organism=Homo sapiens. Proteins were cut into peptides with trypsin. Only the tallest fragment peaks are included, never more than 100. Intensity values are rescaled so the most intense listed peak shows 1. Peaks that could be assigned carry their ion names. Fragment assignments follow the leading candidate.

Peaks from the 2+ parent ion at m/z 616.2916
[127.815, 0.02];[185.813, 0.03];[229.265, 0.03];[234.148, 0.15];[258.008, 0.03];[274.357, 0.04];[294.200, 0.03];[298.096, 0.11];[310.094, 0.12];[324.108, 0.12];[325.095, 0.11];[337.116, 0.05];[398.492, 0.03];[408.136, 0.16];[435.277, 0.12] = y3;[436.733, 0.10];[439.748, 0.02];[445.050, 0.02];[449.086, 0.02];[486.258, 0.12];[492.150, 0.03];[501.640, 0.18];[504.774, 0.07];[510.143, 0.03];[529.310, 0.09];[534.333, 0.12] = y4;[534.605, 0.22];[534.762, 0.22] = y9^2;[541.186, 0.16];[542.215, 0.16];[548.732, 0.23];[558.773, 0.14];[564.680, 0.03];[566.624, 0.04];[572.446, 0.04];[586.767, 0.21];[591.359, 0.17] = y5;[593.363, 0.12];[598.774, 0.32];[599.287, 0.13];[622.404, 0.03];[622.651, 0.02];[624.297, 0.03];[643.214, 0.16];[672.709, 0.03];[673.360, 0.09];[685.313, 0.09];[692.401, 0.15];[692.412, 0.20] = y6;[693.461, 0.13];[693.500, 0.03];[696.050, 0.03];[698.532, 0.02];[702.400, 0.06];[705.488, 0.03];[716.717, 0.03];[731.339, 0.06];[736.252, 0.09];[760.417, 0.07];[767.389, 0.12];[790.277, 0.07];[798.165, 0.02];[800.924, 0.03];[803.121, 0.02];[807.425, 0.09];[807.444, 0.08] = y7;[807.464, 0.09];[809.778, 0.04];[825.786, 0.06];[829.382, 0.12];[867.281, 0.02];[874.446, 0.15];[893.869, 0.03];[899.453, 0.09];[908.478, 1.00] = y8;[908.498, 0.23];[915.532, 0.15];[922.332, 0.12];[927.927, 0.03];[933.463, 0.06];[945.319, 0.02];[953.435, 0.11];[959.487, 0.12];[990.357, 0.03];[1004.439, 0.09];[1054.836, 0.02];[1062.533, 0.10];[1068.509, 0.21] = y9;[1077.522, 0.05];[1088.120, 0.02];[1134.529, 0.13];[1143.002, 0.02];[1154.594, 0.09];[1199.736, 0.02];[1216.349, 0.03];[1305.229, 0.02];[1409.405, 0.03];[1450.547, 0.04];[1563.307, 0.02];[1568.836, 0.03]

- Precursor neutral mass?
  1230.569 Da, which is the difference m/z − 1.00728 multiplied by 2.

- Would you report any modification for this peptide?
  Yes, it carries carbamidomethylation on C2.

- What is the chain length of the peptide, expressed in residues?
  10 residues long.

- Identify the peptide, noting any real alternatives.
  #1 YC(cam)TDTGVLFR (firm, 99%)

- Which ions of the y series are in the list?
  y3, y4, y5, y6, y7, y8 and y9.

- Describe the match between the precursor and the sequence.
  Taking 616.2924 as the calculated m/z, the error equals -1.3 ppm.